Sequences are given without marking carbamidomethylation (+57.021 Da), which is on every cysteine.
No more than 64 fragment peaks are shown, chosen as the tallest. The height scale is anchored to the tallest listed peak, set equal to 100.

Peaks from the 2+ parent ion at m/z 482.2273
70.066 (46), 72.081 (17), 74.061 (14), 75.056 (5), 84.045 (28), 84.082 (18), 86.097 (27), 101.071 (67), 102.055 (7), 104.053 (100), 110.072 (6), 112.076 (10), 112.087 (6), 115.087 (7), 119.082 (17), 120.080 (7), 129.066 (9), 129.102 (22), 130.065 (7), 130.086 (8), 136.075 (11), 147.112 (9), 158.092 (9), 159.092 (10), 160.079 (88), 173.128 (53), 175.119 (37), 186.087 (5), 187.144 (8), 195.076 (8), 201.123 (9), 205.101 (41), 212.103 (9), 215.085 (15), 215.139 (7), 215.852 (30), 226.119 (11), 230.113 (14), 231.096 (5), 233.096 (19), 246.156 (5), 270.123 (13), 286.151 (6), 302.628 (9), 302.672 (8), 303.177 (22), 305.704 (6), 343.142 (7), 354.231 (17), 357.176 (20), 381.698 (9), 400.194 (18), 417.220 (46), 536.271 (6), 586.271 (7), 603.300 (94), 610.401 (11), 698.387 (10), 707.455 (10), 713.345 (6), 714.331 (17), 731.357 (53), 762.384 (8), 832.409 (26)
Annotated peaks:
175.119,y1
246.156,y2
303.177,y3
417.220,y4
603.300,y5
731.357,y6
832.409,y7
233.096,b2
158.092,y1-NH3
286.151,y3-NH3
400.194,y4-NH3
586.271,y5-NH3
714.331,y6-NH3
215.085,b2-H2O
343.142,b3-H2O
205.101,a2
129.066,internal GA
212.103,internal TQ-H2O
230.113,internal TQ
74.061,T immonium
84.045,Q-NH3 immonium
101.071,Q immonium
104.053,M immonium
112.087,R-NH3 immonium
159.092,W immonium
Top hit: MTQWNGAR
Estimated confidence: 0.99
PTMs: none; Molecular formula: C40H62N14O12S; Error: +0.8 ppm; Explained intensity: 54%; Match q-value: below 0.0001; Source protein: Gelsolin (EmuJ_000882300, A0A068Y9I0); Order not shown by the fragments: none

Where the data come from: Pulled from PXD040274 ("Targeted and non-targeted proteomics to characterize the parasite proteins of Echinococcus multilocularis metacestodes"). Species of origin: Echinococcus multilocularis. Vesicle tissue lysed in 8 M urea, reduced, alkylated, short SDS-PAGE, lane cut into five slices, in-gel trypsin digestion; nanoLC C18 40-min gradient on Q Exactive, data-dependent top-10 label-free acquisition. Experimental condition: material: metacestode vesicle tissue; method: nanoLC C18, Q Exactive, data-dependent label-free. Proteolysis: trypsin. Fragmentation by HCD.